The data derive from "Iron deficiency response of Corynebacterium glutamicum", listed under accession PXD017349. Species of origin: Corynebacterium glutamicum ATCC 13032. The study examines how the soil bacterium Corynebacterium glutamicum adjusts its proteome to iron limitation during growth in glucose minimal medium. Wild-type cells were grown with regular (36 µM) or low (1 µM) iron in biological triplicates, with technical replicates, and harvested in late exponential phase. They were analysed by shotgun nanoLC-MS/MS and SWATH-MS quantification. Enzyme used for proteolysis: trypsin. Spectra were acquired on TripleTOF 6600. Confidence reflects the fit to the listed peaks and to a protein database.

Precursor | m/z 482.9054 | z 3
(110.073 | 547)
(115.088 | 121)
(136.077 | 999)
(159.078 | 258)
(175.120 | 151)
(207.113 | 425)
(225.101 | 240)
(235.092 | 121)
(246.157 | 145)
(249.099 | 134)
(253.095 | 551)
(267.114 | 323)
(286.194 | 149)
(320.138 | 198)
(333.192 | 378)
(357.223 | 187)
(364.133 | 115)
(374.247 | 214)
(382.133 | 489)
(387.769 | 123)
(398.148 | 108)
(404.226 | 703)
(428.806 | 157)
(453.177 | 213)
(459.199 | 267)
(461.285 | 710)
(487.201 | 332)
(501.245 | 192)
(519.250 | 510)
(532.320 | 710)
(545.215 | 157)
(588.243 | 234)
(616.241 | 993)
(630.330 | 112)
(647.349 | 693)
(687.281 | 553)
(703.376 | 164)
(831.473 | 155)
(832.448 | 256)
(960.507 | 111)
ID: AYDHEAIDASARK
Match confidence: 99%
Modified residues: none
Monoisotopic mass: 1445.6899 Da
Mass error: +3.1 ppm
Intensity explained: 65%
Bond coverage: 7 of 12
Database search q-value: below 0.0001
Source protein: Small ribosomal subunit protein uS10 (rpsJ, P66326)
Species: Corynebacterium glutamicum
Neutral mass: 1445.694 Da
Order not fixed by the main ion series: A1-H4, A11-K13
What each peak is:
110.073 imm(H)
136.077 imm(Y)
159.078 AS internal
207.113 a2
225.101 DH-CO internal
235.092 b4-H2O++
253.095 DH internal
357.223 y3-NH3
374.247 y3
453.177 DHEA internal
459.199 a4
461.285 y4
487.201 b4
532.320 y5
588.243 a5
616.241 b5
630.330 y6-NH3
647.349 y6
687.281 b6
831.473 y8
960.507 y9